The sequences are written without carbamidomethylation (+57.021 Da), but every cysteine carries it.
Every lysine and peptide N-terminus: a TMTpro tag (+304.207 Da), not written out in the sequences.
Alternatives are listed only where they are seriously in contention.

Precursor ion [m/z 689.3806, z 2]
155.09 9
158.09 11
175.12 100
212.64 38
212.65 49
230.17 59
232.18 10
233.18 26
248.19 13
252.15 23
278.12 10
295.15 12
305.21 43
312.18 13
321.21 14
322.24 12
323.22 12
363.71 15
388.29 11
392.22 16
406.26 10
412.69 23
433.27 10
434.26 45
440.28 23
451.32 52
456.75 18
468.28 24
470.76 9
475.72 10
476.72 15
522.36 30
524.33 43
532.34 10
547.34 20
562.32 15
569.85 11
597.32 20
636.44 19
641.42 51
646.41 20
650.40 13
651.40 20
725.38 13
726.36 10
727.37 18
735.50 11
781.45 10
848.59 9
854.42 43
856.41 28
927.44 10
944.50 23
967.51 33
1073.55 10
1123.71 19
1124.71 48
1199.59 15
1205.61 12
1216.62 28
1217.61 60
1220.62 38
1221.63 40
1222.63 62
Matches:
- EQYELVHR: 90%
Theoretical neutral mass: 1376.7373 Da
Precursor error: +6.8 ppm
Backbone bonds with an ion: 7 of 7
Order not fixed by the main ion series: none
Ions assigned: y1 = 175.12; b1 = 434.26; b4 = 854.42; y4 = 524.33; whole tag = 305.21; b5 = 967.51; y7 = 944.50; b2 = 562.32; y2 = 312.18; b3 = 725.38; y2-NH3 = 295.15; y1-NH3 = 158.09; a1 = 406.26

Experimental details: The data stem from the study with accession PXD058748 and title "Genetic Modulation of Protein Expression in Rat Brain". Sample source (organism): Rattus norvegicus. Experimental condition: material: whole brain. Proteins were proteolysed with trypsin. Recorded with HCD fragmentation (instrument: Orbitrap Fusion).